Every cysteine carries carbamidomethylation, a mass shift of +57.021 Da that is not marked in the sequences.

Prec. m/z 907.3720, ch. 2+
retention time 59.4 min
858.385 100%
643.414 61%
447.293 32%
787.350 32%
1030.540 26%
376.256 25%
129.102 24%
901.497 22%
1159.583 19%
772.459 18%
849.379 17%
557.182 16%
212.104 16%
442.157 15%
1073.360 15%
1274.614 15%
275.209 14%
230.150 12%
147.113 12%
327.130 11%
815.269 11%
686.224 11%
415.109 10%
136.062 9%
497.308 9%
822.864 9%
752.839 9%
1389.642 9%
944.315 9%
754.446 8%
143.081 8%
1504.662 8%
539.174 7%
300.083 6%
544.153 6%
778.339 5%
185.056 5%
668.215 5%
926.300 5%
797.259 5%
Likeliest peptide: AAS[Phospho]DDDEEEEPVATKK
Confidence: near certain, 99%
Molecular formula: C70H113N18O36P; Share of listed intensity explained: 87%; Cleavages seen: 13 of 15; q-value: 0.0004; Protein's organism: Caenorhabditis elegans
Fragment assignments: {"y1-H2O": 129.102, "b2": 143.081, "y1": 147.113, "b3-H3PO4": 212.104, "int. TK": 230.150, "y2": 275.209, "b4-H3PO4": 327.130, "y3": 376.256, "b5-H3PO4": 442.157, "y4": 447.293, "int. PVATK": 497.308, "b6-H3PO4": 557.182, "y6": 643.414, "b7-H3PO4": 686.224, "y13 2+": 752.839, "y7-H2O": 754.446, "y7": 772.459, "y14-H3PO4 2+": 787.350, "b8-H3PO4": 815.269, "y15-H3PO4 2+": 822.864, "p-H3PO4 2+": 858.385, "y8": 901.497, "b9-H3PO4": 944.315, "y9": 1030.540, "b10-H3PO4": 1073.360, "y10": 1159.583, "y11": 1274.614, "y12": 1389.642, "y13": 1504.662}

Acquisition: Species of origin: Caenorhabditis elegans. Sample conditions: material: whole animals, neuronal proteins labelled by TurboID; genotype: pkc-1(nj3) loss of function; pan-neuronal TurboID; time: young adult; extract: streptavidin-enriched proteins, phosphopeptides. Proteins were cut into peptides with trypsin. For these measurements the instrument was Q Exactive HF and fragmentation was done by HCD.